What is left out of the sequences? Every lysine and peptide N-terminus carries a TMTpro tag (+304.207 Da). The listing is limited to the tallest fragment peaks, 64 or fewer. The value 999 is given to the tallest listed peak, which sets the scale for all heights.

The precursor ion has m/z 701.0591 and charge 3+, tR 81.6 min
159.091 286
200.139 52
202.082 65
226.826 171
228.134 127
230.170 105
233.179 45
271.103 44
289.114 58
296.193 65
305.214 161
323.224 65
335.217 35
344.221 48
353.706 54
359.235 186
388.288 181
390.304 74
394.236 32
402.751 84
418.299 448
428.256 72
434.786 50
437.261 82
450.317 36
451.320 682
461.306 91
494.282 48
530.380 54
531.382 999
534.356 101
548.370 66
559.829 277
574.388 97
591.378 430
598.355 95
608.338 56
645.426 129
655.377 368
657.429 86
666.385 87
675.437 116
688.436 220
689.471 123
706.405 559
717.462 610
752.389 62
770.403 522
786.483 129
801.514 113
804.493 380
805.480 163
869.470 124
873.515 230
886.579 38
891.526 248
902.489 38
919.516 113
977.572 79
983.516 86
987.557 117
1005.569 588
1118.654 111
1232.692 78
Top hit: LLWSSNLNVDGM(ox)K
Confidence: 0.99
Modified residues: oxidation on M12
Cleavages seen: 12 of 12
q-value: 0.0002
Peak labels:
159.091 286 immonium W
200.139 52 NL-CO internal
202.082 65 SN internal
226.826 171 ?
228.134 127 NL internal
230.170 105 ?
233.179 45 ?
271.103 44 SSN-H2O internal
289.114 58 SSN internal
296.193 65 ?
305.214 161 whole tag
323.224 65 ?
335.217 35 ?
344.221 48 ?
353.706 54 ?
359.235 186 ?
388.288 181 ?
390.304 74 a1
394.236 32 ?
402.751 84 ?
418.299 448 b1
428.256 72 ?
434.786 50 ?
437.261 82 ?
450.317 36 ?
451.320 682 y1
461.306 91 ?
494.282 48 ?
530.380 54 ?
531.382 999 b2
534.356 101 y2-CH4SO
548.370 66 ?
559.829 277 ?
574.388 97 ?
591.378 430 y3-CH4SO
598.355 95 y2
608.338 56 ?
645.426 129 ?
655.377 368 y3
657.429 86 ?
666.385 87 ?
675.437 116 ?
688.436 220 ?
689.471 123 a3
706.405 559 y4-CH4SO
717.462 610 b3
752.389 62 y4-H2O
770.403 522 y4
786.483 129 b4-H2O
801.514 113 ?
804.493 380 b4
805.480 163 ?
869.470 124 y5
873.515 230 b5-H2O
886.579 38 ?
891.526 248 b5
902.489 38 ?
919.516 113 y6-CH4SO
977.572 79 a6
983.516 86 y6
987.557 117 b6-H2O
1005.569 588 b6
1118.654 111 b7
1232.692 78 b8

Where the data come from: Digestion enzyme: trypsin. Spectrometer: Orbitrap Fusion Lumos.